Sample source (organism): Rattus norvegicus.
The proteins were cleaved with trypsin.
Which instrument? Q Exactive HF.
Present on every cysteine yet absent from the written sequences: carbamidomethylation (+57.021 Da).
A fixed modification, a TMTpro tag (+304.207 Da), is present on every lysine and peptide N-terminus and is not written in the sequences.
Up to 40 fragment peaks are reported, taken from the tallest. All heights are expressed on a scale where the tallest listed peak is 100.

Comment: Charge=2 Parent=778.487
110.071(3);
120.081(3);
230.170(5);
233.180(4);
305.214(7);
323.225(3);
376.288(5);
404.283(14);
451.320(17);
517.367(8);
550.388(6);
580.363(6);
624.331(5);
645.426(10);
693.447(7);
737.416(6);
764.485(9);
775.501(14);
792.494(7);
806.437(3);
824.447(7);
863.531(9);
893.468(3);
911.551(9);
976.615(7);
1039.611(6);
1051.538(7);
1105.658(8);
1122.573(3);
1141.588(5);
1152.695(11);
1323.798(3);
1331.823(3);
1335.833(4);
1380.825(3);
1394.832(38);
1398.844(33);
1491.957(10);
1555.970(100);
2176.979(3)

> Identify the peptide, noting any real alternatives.
VLQFALEK - 0.99

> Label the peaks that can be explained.
451.320 -> y1, 580.363 -> y2, 693.447 -> y3, 764.485 -> y4, 911.551 -> y5, 1039.611 -> y6, 1152.695 -> y7, 404.283 -> b1, 517.367 -> b2, 645.426 -> b3, 792.494 -> b4, 863.531 -> b5, 976.615 -> b6, 1105.658 -> b7, 376.288 -> a1, 1555.970 -> parent, 120.081 -> imm F, 305.214 -> whole tag
Likely co-fragmented peptide: FGDLSSASAIMGNPQVK (3+, m/z 777.43): 550.388 -> y2, 624.331 -> b3, 737.416 -> b4, 775.501 -> y4, 824.447 -> b5